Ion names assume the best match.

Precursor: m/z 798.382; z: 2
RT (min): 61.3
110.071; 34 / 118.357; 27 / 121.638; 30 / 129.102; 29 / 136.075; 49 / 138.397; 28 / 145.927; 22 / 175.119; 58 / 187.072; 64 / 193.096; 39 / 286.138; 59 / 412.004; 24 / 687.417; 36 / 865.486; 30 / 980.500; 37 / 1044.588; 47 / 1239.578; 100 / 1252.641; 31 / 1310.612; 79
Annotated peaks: 175.119 y(1) +R | 865.486 y(7) | 980.500 y(8) +D | 1239.578 y(11) +GSD | 1310.612 y(12) +A | 187.072 b(2) +DA | 286.138 b(3) +V | 136.075 Imm-Y
Possible peptides:
- DAVAGSDDVESVLYR, probability 90%
Elemental formula: C67H106N18O27; Calculated mass: 1594.7475 Da; Intensity explained: 58%; Cleavages seen: 6 of 14; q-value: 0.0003; Source protein: MICOS complex subunit MIC60 (ASPBRDRAFT_75860, A0A1L9UHW4); Location: 561-575; Protein's organism: Aspergillus brasiliensis; Stretches of unproven order: D1-A2, G5-D7, V9-Y14

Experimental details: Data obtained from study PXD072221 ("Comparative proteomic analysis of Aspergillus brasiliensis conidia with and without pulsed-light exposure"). Origin (species): Aspergillus brasiliensis CBS 101740. Sample conditions: strain: CBS 101740; material: conidia; treatment: untreated control; dose: 0 J/cm2. Digest: trypsin. Tandem mass spectra were obtained on Q Exactive HF.